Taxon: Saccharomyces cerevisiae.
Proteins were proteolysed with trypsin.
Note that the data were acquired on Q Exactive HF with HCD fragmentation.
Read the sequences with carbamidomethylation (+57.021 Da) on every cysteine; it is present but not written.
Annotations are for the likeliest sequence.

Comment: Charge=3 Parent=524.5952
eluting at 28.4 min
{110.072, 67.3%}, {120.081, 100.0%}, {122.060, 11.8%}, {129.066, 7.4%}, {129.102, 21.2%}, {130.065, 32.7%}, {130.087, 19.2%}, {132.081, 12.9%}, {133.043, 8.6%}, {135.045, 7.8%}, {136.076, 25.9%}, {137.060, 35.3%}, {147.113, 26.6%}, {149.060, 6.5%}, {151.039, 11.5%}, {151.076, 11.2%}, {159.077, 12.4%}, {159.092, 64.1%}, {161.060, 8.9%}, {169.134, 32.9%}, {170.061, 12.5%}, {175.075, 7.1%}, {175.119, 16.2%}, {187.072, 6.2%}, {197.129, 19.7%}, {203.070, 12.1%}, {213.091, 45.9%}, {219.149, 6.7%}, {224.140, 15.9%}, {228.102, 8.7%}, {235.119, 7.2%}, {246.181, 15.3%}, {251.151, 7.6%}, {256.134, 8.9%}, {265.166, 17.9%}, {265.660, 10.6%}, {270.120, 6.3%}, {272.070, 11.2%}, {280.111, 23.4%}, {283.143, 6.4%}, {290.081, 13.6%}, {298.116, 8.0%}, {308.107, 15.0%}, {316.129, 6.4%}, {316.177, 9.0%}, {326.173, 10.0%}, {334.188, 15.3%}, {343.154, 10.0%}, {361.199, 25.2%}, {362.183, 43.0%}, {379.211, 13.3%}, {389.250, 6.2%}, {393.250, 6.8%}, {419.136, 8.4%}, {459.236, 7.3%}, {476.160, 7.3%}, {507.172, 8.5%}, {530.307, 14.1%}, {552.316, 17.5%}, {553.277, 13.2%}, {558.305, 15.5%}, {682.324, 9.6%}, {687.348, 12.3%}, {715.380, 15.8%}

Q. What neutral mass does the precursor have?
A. Result 1570.764 Da; calc: (m/z − 1.00728) × 3.

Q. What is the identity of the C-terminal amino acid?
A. Lysine, K.

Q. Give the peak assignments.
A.
147.113 y1+ +K
246.181 y2+ +V
393.250 y3+ +F
197.129 y3++
553.277 y4+ +C
682.324 y5+ +E
379.211 b3+ +QLH
129.102 y1-H2O+
130.087 y1-NH3+
224.140 b2-H2O+
361.199 b3-H2O+
362.183 b3-NH3+
459.236 b4-NH3+
558.305 b5-NH3+
687.348 b6-NH3+
235.119 internal HP
251.151 internal LH
272.070 internal EC-H2O
280.111 internal CF-CO
290.081 internal EC
308.107 internal CF
316.129 internal EW
326.173 internal PVE
334.188 internal HPV
476.160 internal WEC
110.072 imm(H)
120.081 imm(F)
133.043 imm(C(cam))
159.092 imm(W)

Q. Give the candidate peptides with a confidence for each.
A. QLHPVEWECFVK [99%]

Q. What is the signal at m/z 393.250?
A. The m/z 393.250 peak is y3+, meaning the last 3 residues (FVK), charge 1+.

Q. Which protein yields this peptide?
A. 1,3-beta-glucan synthase component FKS1 (FKS1, P38631), residues 878 to 889.